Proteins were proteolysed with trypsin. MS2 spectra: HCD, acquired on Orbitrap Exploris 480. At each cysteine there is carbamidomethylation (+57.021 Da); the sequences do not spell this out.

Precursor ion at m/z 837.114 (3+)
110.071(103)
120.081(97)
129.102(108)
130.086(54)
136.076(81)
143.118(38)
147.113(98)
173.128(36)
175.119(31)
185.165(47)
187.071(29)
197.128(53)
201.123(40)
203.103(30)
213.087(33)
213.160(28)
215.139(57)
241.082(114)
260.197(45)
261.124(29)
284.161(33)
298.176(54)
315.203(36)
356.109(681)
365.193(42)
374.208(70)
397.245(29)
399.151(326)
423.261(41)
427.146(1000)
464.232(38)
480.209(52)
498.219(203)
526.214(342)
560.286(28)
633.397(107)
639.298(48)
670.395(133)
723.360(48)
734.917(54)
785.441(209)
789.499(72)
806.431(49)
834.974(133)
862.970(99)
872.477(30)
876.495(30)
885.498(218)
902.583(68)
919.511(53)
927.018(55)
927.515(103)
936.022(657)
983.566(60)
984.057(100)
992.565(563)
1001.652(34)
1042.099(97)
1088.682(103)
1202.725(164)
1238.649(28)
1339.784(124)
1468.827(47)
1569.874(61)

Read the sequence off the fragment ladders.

The 3+ precursor at m/z 837.114 corresponds to a neutral mass of 2508.320 Da.

y ladder as read from the C-terminus, with water plus a proton (19.018) as the base:
y1 147.113: +128.095 = K
y2 260.197: +113.084 = L/I
y3 423.261: +163.064 = Y
y5 633.397: +210.136 = a gap (could be L/I + P, in either order)
y6 789.499: +156.102 = R
y7 902.583: +113.084 = L/I
y8 1001.652: +99.069 = V
y9 1088.682: +87.030 = S
y10 1202.725: +114.043 = N
y11 1339.784: +137.059 = H
y12 1468.827: +129.043 = E
y13 1569.874: +101.047 = T
Last y -> MH+ (whole peptide): 939.45 = an open gap

b series, N-terminal residue first, counted from a proton (1.007):
b(n) 241.082: +240.075 = an open gap
b(n) 356.109: +115.027 = D
b(n) 427.146: +71.037 = A
b(n) 526.214: +99.068 = V
b(n) 639.298: +113.084 = L/I

Across the two ladders, b 639.298 to the complement of y 1569.874: 301.16 = an open gap

Together the steps give (240.075 Da)DAVL(301.16 Da)TEHNSVLR(210.136 Da)YLK, with each open stretch written as its mass. Each L may be isoleucine.

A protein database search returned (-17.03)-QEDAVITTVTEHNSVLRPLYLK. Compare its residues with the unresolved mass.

(-17.03)-QE weighs 240.075, for the gap of 240.075.
TTV weighs 301.164, for the gap of 301.16.
PL weighs 210.137, for the gap of 210.136.
Whole peptide: calculated 2508.322 Da, measured 2508.320.

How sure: high
Ions assigned: b4 at 427.146, b3 at 356.109, y16++ at 936.022, y17++ at 992.565, b5 at 526.214, a4 at 399.151, y15++ at 885.498, y13++ at 785.441, a5 at 498.219, y10 at 1202.725, y11++ at 670.395, y14++ at 834.974, y11 at 1339.784, b2 at 241.082, y1-H2O at 129.102, y5 at 633.397, H immonium at 110.071, y16-NH3++ at 927.515, y9 at 1088.682, y17-NH3++ at 984.057, y1 at 147.113, y18++ at 1042.099, Y immonium at 136.076, y6 at 789.499, PLY internal at 374.208, y7 at 902.583, y13 at 1569.874, y17-H2O++ at 983.566, IT internal at 215.139, y16-H2O++ at 927.018, y1-NH3 at 130.086, y12++ at 734.917, IT-H2O internal at 197.128, b6 at 639.298, VI-CO internal at 185.165, y12 at 1468.827, y2 at 260.197, y3 at 423.261, TV internal at 201.123, TV-CO internal at 173.128, y8 at 1001.652, a2 at 213.087, TT internal at 203.103, y15-H2O++ at 876.495, DA internal at 187.071, VI internal at 213.160